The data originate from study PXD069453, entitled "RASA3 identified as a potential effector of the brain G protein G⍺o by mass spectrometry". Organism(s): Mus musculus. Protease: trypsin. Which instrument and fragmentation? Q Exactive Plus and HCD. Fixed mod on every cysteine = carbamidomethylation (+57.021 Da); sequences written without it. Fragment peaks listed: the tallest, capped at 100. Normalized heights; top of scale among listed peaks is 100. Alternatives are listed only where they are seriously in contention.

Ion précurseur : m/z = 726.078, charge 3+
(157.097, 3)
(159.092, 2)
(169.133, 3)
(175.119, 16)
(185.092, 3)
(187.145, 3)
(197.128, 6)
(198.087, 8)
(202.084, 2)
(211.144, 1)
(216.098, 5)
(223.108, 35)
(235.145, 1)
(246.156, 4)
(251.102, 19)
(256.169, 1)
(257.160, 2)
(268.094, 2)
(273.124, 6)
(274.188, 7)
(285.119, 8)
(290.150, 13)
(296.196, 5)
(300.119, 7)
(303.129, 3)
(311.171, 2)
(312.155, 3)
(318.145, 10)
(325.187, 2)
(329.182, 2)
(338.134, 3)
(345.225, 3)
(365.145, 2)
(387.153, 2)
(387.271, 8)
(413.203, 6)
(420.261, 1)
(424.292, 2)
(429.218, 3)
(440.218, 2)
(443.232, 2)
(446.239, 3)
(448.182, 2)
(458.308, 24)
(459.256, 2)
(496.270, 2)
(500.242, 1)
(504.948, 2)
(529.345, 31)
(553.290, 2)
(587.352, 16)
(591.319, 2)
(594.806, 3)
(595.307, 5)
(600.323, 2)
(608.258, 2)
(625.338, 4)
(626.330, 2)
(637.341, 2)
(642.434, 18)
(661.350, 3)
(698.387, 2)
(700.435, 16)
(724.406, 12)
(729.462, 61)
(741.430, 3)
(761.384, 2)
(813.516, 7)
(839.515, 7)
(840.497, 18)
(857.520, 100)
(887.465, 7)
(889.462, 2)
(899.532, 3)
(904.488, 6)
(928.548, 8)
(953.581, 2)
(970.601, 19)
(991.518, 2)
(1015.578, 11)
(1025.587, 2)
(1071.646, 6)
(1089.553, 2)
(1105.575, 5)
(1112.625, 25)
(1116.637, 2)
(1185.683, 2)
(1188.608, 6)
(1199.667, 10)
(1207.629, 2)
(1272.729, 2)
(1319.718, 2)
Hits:
#1 (+26)-QYKPVVYSNTIQSLAAIVR (confidence 85%)
#2 something else (confidence 15%)
Calculated mass: 2175.2052 Da | Matched intensity: 73% | Cleavages seen: 15 of 18 | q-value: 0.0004 | Protein: Guanine nucleotide-binding protein G(o) subunit alpha (Gnao1, P18872) | Taxon: Mus musculus
Fragment annotation:
169.133: internal PV-CO
175.119: y1
197.128: internal PV
198.087: internal NT-H2O
202.084: internal SN
216.098: internal NT
223.108: internal YS-CO
251.102: internal YS
257.160: y2-NH3
274.188: y2
285.119: internal SNT-H2O
290.150: a2
296.196: internal PVV
303.129: internal SNT
311.171: internal NTI-H2O
318.145: b2
329.182: internal NTI
365.145: internal YSN
387.271: y3
420.261: y8-H2O^2+
424.292: internal KPVV
429.218: b3-NH3
446.239: b3
458.308: y4
459.256: internal PVVY
496.270: b8^2+
529.345: y5
553.290: b9^2+
594.806: b10-H2O^2+
595.307: b10-NH3^2+
625.338: b5-NH3
642.434: y6
724.406: b6-NH3
729.462: y7
741.430: b6
839.515: y8-H2O
840.497: y8-NH3
857.520: y8
887.465: b7-NH3
904.488: b7
953.581: y9-NH3
970.601: y9
991.518: b8
1071.646: y10
1105.575: b9
1185.683: y11
1188.608: b10-H2O
1272.729: y12